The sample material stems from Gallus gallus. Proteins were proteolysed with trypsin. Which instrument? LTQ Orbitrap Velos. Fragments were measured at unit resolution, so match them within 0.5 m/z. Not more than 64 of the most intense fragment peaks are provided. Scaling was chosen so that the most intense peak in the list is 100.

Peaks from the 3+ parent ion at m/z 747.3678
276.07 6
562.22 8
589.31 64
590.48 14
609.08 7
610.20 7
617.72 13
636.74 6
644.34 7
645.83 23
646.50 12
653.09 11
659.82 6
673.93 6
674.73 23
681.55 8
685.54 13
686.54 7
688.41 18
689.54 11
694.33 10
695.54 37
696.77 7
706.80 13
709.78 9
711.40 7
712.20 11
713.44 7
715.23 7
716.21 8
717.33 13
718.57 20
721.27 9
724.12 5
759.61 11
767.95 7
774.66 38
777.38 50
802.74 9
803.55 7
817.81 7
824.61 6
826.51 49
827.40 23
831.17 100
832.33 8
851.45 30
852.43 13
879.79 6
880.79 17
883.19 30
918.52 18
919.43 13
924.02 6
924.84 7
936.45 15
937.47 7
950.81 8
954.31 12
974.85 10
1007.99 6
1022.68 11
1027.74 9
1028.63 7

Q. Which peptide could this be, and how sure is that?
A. VSFAAC[Carbamidomethyl]SGRPWAVYVPTDTR (99%)

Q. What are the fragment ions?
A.
589.31	y5
826.51	b15++
695.54	b13++
883.19	y15++
851.45	y7
645.83	b12++
688.41	y6
918.52	y16++ or b9-H2O
936.45	b9
590.48	y5 iso1
852.43	y7 iso1
685.54	y18+++
954.31	y17++
759.61	y13++
653.09	y11++
689.54	y6 iso1
1027.74	y18++
937.47	b9 iso1
276.07	y2

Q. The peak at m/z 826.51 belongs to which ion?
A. That peak, m/z 826.51, is b15++: the first 15 residues (VSFAACSGRPWAVYV), charge 2+.

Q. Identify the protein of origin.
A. Cadherin-1 (CDH1, P08641), residues 62 to 81.

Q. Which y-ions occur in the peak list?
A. y2, y5, y6, y7, y11, y13, y15, y17 and y18.